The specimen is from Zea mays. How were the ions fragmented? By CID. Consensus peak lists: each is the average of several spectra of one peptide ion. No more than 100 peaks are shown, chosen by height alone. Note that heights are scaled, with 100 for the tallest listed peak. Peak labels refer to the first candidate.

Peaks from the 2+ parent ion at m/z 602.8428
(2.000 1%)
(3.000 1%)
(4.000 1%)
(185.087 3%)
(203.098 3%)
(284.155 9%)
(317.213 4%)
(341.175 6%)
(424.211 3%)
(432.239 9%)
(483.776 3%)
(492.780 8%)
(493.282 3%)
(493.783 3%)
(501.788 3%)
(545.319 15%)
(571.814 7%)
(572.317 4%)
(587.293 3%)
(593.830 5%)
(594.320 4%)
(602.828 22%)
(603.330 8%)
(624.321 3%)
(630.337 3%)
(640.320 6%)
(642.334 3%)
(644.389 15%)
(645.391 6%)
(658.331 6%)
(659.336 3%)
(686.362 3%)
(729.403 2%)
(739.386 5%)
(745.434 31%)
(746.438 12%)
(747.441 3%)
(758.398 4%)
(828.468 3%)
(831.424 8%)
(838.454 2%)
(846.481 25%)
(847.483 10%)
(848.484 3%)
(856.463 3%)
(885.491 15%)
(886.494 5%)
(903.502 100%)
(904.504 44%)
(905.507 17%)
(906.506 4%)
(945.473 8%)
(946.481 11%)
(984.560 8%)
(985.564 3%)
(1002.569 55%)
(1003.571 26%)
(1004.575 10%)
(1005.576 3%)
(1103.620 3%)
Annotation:
317.213	y3 +AVK
432.239	y4 +D
545.319	y5 +L
644.389	y6 +V
745.434	y7 +T
846.481	y8 +T
903.502	y9 +G
1002.569	y10 +V
501.788	y10 2+
1103.620	y11 +T
203.098	b2 +TT
828.468	y8-H2O
885.491	y9-H2O
984.560	y10-H2O
492.780	y10-H2O 2+
185.087	b2-H2O
284.155	b3-H2O
341.175	b4-H2O
642.334	b7-H2O
593.830	precursor-H2O 2+
594.320	precursor-NH3 2+
602.828	precursor 2+
493.282	y10-H2O 2+ M+1
493.783	y10-H2O 2+ M+2
603.330	precursor 2+ M+1
645.391	y6 M+1
746.438	y7 M+1
747.441	y7 M+2
847.483	y8 M+1
848.484	y8 M+2
886.494	y9-H2O M+1
904.504	y9 M+1
905.507	y9 M+2
906.506	y9 M+3
985.564	y10-H2O M+1
1003.571	y10 M+1
1004.575	y10 M+2
1005.576	y10 M+3
Hits: {"TTVGTTVLDAVK": "99%"}
Modifications: none
Explained intensity: 85%
Stretches of unproven order: A10-K12